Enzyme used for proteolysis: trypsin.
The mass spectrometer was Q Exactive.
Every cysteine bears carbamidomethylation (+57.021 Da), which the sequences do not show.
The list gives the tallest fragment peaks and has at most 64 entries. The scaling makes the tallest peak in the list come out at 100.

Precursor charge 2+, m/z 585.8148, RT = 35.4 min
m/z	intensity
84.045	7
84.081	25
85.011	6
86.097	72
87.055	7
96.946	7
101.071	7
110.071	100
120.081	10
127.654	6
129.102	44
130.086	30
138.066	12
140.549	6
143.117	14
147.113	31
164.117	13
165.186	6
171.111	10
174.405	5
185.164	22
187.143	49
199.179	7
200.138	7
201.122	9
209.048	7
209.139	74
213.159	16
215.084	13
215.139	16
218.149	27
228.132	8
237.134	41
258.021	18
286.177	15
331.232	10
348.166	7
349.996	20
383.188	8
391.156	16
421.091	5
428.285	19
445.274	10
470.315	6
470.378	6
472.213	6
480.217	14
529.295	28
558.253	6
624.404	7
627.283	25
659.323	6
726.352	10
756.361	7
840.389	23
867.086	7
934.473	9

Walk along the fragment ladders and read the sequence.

Precursor m/z = 585.8148, charge = 2+, neutral mass = 1169.615 Da.

y ions, from the C-terminus, starting at water plus a proton (19.018):
y1 147.113: +128.095 = K
y2 218.149: +71.036 = A
y3 331.232: +113.083 = L/I
y4 445.274: +114.042 = N
From: last y ion; to: whole peptide (MH+); difference: 725.35 = a gap, not read here

b series read N-terminus first; origin at a proton (1.007):
b2 237.134: +236.127 = a gap consistent with H + V
b4 480.217: +243.083 = a gap consistent with D + Q, or E + N, or G + W
b5 627.283: +147.066 = F
b6 726.352: +99.069 = V
b7 840.389: +114.037 = N
Remainder from the last b ion to MH+ minus water: 312.22 = a gap, not read here

Together the steps give <236.127><243.083>FVNLAK, with each open stretch written as its mass. L is written for L/I.

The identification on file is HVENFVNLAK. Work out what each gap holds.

Gap 236.127 -> HV (236.127)
Gap 243.083 -> EN (243.086)
The peptide's calculated mass is 1169.619 Da.

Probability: 0.99
Peak assignments:
imm. E-18	84.05
imm. K-17	84.08
imm. L/I	86.10
imm. N	87.06
imm. H	110.07
imm. F	120.08
y1-18	129.10
y1-17	130.09
y1	147.11
y2-18	200.14
y2-17	201.12
a2	209.14
y2	218.15
internal NL	228.13
b2	237.13
y3	331.23
b3-18	348.17
internal ENF	391.16
y4	445.27
b4	480.22
b5	627.28
b6	726.35
b7	840.39